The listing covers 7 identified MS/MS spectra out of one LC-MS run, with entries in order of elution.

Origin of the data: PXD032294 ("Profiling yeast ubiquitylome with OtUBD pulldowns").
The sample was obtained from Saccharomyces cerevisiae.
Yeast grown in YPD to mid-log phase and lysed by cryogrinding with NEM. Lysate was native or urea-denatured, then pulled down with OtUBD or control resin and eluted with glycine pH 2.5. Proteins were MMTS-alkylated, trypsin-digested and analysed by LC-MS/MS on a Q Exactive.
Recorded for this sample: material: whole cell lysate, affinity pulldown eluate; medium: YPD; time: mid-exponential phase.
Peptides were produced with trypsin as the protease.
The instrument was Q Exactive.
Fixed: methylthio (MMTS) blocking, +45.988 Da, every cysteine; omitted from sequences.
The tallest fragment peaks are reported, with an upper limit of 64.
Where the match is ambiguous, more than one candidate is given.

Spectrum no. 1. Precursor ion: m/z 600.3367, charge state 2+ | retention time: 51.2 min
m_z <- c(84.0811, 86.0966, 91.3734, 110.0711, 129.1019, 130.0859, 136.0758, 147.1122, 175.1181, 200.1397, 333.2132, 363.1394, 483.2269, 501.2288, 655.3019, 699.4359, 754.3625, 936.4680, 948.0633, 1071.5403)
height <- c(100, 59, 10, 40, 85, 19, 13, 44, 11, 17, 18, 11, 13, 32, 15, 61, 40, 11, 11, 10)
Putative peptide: KGEADPGVISVK
Confidence: 90%
Chemical formula: C52H90N14O18
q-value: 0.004
Organism: Saccharomyces cerevisiae
Observed mass: 1198.659 Da
Fragment ions: 84.08: imm K-17 | 86.10: imm L/I | 129.10: y1-18 | 130.09: y1-17 | 147.11: y1 | 333.21: y3 | 501.23: b5 | 655.30: b7 | 699.44: y7 | 754.36: b8 | 936.47: b10-18

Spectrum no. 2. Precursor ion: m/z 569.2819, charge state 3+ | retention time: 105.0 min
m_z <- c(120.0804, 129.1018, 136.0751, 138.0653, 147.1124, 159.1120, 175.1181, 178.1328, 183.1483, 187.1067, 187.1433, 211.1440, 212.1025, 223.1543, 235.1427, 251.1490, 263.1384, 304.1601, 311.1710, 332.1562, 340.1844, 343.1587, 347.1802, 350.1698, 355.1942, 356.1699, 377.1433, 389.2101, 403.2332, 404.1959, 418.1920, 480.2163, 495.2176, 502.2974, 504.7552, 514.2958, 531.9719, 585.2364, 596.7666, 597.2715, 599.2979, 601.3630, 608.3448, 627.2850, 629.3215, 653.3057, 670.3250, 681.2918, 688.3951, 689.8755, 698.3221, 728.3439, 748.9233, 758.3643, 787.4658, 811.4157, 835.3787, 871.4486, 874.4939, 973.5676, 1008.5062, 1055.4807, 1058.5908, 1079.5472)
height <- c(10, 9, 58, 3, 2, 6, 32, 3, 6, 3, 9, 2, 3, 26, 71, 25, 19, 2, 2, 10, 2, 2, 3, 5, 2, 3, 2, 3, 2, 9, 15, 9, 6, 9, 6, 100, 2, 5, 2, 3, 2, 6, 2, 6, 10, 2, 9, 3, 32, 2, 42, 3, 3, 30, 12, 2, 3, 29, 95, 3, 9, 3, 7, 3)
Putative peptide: HLNDFAHIEDPLER
Confidence: 99%
Chemical formula: C75H112N22O24
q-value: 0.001
Organism: Saccharomyces cerevisiae
Observed mass: 1704.824 Da
Fragment ions: 120.08: imm F | 175.12: y1 | 183.15: internal-PL-28 | 211.14: internal-PL | 223.15: a2 | 251.15: b2 | 304.16: y2 | 340.18: internal-PLE | 343.16: internal-LND | 347.18: b3-18 | 356.17: internal-FAH | 377.14: internal-NDF | 418.19: b7^2 | 480.22: b4 | 495.22: internal-HIED | 504.76: y8^2 | 514.30: y4 | 596.77: b10^2 | 597.27: b10^2 iso1 | 627.29: b5 | 629.32: y5 | 670.33: a6 | 681.29: b6-17 | 698.32: b6 | 728.34: y12^2 | 758.36: y6 | 835.38: b7 | 871.45: y7 | 1008.51: y8 | 1079.55: y9

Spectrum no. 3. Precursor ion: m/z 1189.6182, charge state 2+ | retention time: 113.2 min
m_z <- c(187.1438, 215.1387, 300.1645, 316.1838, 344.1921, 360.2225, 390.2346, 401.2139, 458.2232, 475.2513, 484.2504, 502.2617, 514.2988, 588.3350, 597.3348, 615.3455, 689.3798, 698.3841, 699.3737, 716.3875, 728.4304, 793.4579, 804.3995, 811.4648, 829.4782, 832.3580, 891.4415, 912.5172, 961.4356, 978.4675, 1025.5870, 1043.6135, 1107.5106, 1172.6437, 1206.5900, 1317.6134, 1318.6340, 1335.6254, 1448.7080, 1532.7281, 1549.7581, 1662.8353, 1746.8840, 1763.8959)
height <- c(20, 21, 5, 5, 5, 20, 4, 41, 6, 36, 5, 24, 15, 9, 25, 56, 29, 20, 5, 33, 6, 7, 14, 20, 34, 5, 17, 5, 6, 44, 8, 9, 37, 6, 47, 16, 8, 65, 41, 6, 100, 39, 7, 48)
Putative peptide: TLTGK(+114.04)TITLEVESSDTIDNVK
Confidence: 90%
Chemical formula: C100H172N26O40
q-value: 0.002
Observed mass: 2377.222 Da
Fragment ions: 187.14: a2 | 215.14: b2 | 300.16: internal-GK(+114.04) | 316.18: b3 | 344.19: internal-K(+114.04)T | 360.22: y3 | 401.21: internal-TGK(+114.04) | 458.22: y4-17 | 475.25: y4 | 502.26: internal-TGK(+114.04)T | 514.30: internal-LTGK(+114.04) | 588.34: y5 | 597.33: b5-18 | 615.35: b5 | 689.38: y6 | 698.38: b6-18 | 699.37: b6-17 | 716.39: b6 | 804.40: y7 | 811.46: b7-18 | 829.48: b7 | 891.44: y8 | 912.52: b8-18 | 961.44: y9-17 | 978.47: y9 | 1025.59: b9-18 | 1043.61: b9 | 1107.51: y10 | 1172.64: b10 | 1206.59: y11 | 1317.61: y12-18 | 1335.63: y12 | 1448.71: y13 | 1532.73: y14-17 | 1549.76: y14 | 1662.84: y15 | 1746.88: y16-17 | 1763.90: y16

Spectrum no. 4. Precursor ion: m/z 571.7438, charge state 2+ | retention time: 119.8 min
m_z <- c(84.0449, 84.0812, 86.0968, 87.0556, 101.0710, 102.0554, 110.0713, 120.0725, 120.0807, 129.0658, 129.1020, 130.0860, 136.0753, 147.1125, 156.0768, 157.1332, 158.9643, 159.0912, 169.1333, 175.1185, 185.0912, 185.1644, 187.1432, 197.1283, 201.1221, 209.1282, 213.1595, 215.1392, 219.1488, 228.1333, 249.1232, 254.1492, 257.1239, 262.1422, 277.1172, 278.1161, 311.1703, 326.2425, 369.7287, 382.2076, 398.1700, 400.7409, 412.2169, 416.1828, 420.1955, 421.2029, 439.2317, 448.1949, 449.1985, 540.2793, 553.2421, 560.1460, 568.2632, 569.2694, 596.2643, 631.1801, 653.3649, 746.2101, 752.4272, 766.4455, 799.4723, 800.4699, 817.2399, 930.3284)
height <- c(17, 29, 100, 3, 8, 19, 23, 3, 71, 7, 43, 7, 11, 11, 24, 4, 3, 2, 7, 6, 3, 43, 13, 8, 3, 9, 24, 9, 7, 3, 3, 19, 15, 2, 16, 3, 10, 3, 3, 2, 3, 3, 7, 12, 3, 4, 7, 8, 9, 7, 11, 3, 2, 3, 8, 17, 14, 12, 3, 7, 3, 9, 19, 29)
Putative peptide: VILADACCSR
Confidence: 99%
Chemical formula: C44H79N13O14S4
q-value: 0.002
Organism: Saccharomyces cerevisiae
Observed mass: 1141.473 Da
Fragment ions: 86.10: imm L/I | 175.12: y1 | 185.16: a2 | 213.16: b2 | 326.24: b3 | 560.15: y4 | 631.18: y5 | 746.21: y6 | 817.24: y7 | 930.33: y8

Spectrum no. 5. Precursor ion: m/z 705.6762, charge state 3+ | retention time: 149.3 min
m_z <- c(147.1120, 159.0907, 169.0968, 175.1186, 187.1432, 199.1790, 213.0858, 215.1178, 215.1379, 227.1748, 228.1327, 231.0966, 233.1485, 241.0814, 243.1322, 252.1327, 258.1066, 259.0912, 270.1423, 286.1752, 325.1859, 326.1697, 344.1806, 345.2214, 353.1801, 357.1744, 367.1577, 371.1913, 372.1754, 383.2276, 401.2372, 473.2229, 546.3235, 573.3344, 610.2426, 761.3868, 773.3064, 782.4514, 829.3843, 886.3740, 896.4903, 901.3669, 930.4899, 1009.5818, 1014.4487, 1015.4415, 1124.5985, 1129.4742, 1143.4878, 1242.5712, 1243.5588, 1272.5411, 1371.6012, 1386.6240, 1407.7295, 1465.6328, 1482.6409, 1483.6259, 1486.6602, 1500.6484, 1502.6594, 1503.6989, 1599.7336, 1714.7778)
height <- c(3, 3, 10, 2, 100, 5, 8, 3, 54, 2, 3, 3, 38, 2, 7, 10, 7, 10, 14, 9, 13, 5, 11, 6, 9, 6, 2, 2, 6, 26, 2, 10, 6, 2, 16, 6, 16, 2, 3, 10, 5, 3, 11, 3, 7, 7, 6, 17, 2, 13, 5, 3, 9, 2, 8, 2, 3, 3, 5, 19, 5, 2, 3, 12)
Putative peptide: TLEEINELYHDEIDPATL
Confidence: 90%
Chemical formula: C93H143N21O35
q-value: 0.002
Organism: Saccharomyces cerevisiae
Observed mass: 2114.007 Da
Fragment ions: 169.10: internal-PA | 187.14: a2 | 213.09: internal-DP | 215.14: b2 | 228.13: internal-IN | 231.10: internal-EE-28 | 233.15: y2 | 241.08: internal-EE-18 | 243.13: internal-LE | 252.13: internal-PAT-18 | 259.09: internal-EE | 270.14: internal-PAT | 286.18: y3-18 | 326.17: b3-18 | 344.18: b3 | 357.17: internal-EIN | 372.18: internal-LEE | 383.23: y4-18 | 401.24: y4 | 473.22: b4 | 829.38: b7 | 1486.66: b12 | 1599.73: b13 | 1714.78: b14

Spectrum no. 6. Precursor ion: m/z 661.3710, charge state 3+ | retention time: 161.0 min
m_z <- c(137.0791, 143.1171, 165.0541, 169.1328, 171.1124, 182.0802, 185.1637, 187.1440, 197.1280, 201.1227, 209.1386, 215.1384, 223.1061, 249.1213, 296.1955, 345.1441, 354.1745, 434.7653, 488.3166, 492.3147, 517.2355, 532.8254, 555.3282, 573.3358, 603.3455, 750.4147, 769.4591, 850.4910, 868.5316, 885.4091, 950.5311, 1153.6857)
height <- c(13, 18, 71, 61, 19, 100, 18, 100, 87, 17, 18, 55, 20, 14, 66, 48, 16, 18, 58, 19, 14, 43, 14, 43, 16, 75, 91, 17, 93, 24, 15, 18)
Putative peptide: FTKPVPVVLTALGGLGSYY
Confidence: 90%
Chemical formula: C96H148N20O25
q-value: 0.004
Organism: Saccharomyces cerevisiae
Observed mass: 1981.091 Da
Fragment ions: 182.08: y1 | 249.12: b2 | 296.20: internal-VPV | 345.14: y2 | 434.77: b8^2 | 492.31: internal-PVPVV | 532.83: b10-18^2 | 555.33: b5-18 | 573.34: b5 | 769.46: b7 | 868.53: b8 | 1153.69: b11

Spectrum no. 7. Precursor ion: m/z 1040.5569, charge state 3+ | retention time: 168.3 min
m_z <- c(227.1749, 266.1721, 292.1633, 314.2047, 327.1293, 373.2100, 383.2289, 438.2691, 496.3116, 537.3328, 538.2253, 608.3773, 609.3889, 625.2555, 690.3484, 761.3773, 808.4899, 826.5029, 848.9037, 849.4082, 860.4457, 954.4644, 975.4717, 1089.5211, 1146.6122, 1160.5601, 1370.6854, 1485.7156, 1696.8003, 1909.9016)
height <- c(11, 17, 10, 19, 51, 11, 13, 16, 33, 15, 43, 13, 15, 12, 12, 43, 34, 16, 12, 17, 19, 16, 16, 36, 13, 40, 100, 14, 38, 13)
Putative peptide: TVLLSIQALLASPNPNDPLANDVAEDWIK via the M+2 peak
Confidence: 90%
Chemical formula: C140H225N35O45
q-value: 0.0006
Organism: Saccharomyces cerevisiae
Observed mass: 3118.649 Da (M+2 peak)
Fragment ions: 227.17: internal-LL | 314.20: b3 | 327.13: internal-PND | 496.31: b5-18 | 538.23: internal-PNPND | 609.39: b6-18 | 690.35: y5 | 761.38: y6 | 808.49: b8-18 | 826.50: b8 | 848.90: y15^2 | 849.41: y15^2 iso1 | 860.45: y7 | 954.46: y17^2 | 975.47: y8 | 1089.52: y9 | 1160.56: y10 | 1370.69: y12 | 1485.72: y13 | 1696.80: y15